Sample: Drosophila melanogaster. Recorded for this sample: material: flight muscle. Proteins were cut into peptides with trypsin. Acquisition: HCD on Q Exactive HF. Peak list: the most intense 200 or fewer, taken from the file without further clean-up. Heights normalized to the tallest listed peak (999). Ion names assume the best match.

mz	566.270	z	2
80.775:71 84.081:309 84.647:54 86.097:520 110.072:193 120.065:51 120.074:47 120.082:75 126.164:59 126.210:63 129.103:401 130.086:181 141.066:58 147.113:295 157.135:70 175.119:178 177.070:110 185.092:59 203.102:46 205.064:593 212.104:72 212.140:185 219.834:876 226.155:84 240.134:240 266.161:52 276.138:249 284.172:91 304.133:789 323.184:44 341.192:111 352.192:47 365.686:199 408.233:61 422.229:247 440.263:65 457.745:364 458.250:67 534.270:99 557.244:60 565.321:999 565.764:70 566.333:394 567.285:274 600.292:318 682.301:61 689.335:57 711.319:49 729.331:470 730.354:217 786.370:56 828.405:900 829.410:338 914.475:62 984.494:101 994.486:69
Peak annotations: 84.081 = imm(K-NH3) | 110.072 = imm(H) | 129.103 = y1-H2O | 130.086 = y1-NH3 | 141.066 = b2-CH4SO | 147.113 = y1 | 177.070 = a2 | 205.064 = b2 | 240.134 = b3-CH4SO | 266.161 = y2-H2O | 276.138 = a3 | 284.172 = y2 | 304.133 = b3 | 323.184 = y3-H2O | 341.192 = y3 | 440.263 = y4 | 534.270 = precursor-CH4SO++ | 600.292 = y5 | 711.319 = y6-H2O | 729.331 = y6 | 828.405 = y7 | 829.410 = y7 M+1 | 984.494 = y9
Suggested sequence: M[+15.9949]GVVEC[+57.0215]VGHK
How sure: confident, 99%
Modified residues: oxidation on M1 and carbamidomethylation on C6
Formula: C46H78N14O15S2
Monoisotopic mass: 1130.5213 Da
Matched intensity: 51%
Precursor neutral mass: 1130.525 Da